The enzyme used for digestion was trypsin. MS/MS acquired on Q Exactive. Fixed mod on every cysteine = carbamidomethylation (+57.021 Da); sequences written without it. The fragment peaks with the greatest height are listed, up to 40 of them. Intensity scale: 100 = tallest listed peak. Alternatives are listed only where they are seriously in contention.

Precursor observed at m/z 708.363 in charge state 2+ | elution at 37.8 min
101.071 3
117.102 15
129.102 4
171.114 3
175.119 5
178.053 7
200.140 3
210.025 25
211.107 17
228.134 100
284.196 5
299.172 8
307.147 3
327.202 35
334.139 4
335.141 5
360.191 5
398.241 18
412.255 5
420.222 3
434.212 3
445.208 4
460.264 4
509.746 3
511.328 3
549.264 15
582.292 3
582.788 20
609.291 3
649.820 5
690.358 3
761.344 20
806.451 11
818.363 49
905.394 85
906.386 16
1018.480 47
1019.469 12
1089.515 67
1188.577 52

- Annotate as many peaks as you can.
  175.119 y1
420.222 y4
549.264 y5
761.344 y7
818.363 y8
905.394 y9
1018.480 y10
509.746 y10^2+
1089.515 y11
1188.577 y12
228.134 b2
327.202 b3
398.241 b4
511.328 b5
649.820 y13-H2O^2+
211.107 b2-NH3
200.140 a2
171.114 VA internal
284.196 VAL internal
299.172 QVA internal
412.255 QVAL internal
101.071 Imm-Q

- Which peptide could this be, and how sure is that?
  VQVALSGPDETGSR
Certainty: near certain, 99%

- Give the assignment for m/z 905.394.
  m/z: 905.394 | Ion: y9 | Description: the last 9 residues (SGPDETGSR), charge 1+

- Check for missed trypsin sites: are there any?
  Count: 0.